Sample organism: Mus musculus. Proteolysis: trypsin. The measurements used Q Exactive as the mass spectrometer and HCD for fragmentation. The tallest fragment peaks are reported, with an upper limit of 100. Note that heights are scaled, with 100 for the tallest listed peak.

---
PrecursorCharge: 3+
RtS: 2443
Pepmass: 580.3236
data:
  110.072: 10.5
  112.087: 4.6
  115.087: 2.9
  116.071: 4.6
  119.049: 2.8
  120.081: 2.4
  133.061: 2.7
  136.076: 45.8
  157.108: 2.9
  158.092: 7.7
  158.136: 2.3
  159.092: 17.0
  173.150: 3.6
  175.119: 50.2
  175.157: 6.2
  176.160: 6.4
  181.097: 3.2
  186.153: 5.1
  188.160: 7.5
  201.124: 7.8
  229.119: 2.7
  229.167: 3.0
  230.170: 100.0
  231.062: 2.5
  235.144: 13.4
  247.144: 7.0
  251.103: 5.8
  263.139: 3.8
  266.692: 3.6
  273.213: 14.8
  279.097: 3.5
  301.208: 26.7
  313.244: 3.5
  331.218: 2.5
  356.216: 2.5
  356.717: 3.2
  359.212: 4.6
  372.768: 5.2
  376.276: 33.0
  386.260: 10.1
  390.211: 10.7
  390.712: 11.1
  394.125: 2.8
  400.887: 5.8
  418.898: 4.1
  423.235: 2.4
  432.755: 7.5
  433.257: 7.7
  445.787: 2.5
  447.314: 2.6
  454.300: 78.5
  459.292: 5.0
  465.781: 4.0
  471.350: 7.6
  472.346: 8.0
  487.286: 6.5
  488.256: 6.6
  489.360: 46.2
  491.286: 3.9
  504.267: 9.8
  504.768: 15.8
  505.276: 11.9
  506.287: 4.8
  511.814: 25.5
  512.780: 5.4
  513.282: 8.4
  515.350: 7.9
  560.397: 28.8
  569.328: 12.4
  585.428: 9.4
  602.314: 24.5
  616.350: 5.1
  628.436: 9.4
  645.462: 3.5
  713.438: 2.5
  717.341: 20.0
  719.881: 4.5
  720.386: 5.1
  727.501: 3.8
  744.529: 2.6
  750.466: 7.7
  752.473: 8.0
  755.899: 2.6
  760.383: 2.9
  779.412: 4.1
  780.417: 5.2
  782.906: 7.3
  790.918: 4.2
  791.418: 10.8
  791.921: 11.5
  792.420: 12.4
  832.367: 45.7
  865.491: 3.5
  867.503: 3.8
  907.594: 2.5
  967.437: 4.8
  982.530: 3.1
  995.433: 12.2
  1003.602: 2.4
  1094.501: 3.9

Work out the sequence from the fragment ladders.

Precursor m/z 580.3236, charge 3+, neutral mass 1737.949 Da.

The y series goes from the C-terminus, and its starting value is water plus a proton (19.018):
y1 175.119: +156.101 = R
y3 645.462: +470.343 = possibly K(+229.16) + L/I
y4 744.529: +99.067 = V
y5 907.594: +163.065 = Y
From the last y ion to the intact peptide (MH+): 831.36 = a gap (residues unknown)

The b ions, taken from the N-terminus, build up from a proton (1.007):
b1 301.208: +300.201 = A with the terminal +229.16
b2 487.286: +186.078 = W
b3 602.314: +115.028 = D
b4 717.341: +115.027 = D
b5 832.367: +115.026 = D
b6 995.433: +163.066 = Y
b7 1094.501: +99.068 = V
Between the last b ion and the whole peptide (MH+ - H2O): 626.44 = a gap (residues unknown)

Reading, N- to C-terminus: (+229.16)-AWDDDYV<470.343>R (unresolved stretches are given as masses).

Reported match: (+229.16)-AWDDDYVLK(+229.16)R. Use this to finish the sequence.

The gap of 470.343 is LK(+229.16), calculated 470.342.
The whole peptide comes to 1737.946 Da, against 1737.949 measured.

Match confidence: very strong
Ions assigned: R-NH3 immonium at 112.087, Y immonium at 136.076, y1-H2O at 157.108, y1-NH3 at 158.092, W immonium at 159.092, y1 at 175.119, tag ion at 230.170, internal DD at 231.062, internal YV-CO at 235.144, internal DY-CO at 251.103, internal YV at 263.139, y2²⁺ at 266.692, a1 at 273.213, internal DY at 279.097, b1 at 301.208, y4²⁺ at 372.768, internal DDY at 394.125, y5-NH3²⁺ at 445.787, y5²⁺ at 454.300, a2 at 459.292, internal LK(+229.16) at 471.350, b2 at 487.286, y6²⁺ at 511.814, y2-NH3 at 515.350, y7²⁺ at 569.328, b3 at 602.314, y3-NH3 at 628.436, y3 at 645.462, b4 at 717.341, y9²⁺ at 719.881, y9²⁺+i at 720.386, y4-NH3 at 727.501, y4 at 744.529, b5 at 832.367, y5 at 907.594, a6 at 967.437, b6 at 995.433, b7 at 1094.501